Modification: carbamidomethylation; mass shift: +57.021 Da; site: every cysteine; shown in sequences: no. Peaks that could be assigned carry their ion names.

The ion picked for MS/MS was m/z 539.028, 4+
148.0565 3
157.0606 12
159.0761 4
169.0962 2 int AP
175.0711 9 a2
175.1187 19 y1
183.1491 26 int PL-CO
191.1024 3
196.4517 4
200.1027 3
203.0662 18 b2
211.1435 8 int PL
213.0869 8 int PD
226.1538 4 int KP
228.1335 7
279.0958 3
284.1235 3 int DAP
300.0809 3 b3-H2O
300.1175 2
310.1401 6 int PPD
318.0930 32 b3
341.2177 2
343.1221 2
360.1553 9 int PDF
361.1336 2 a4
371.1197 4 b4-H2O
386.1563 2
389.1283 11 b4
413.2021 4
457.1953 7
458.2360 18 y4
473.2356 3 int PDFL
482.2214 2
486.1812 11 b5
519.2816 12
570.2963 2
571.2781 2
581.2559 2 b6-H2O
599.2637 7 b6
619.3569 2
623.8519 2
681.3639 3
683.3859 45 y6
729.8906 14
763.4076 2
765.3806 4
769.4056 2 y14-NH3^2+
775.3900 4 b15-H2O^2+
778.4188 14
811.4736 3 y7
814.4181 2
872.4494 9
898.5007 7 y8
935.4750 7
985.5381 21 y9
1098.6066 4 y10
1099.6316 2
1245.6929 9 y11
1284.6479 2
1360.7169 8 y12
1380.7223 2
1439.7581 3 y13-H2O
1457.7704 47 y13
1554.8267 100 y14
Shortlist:
* SDDAPLPPDFLSSKPKPADR: firm
Molecular formula: C95H149N25O32
Calculated monoisotopic mass: 2152.0800 Da
Cleavages seen: 15 of 19
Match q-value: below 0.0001
Source protein: Nucleoporin Nup159/Nup146 N-terminal domain-containing protein (SMACR_04904, A0A8S8ZPS7)
Location: 847-866

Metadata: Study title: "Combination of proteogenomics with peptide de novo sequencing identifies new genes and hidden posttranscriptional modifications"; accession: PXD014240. Sample species: Sordaria macrospora. Sample conditions: strain: R19027 (wild type); genotype: wild type; genome: PRJNA391581; material: mycelium; time: 7 days; medium: BMM liquid medium; method: trypsin digestion, pH 8. The peptides come from proteins digested with trypsin.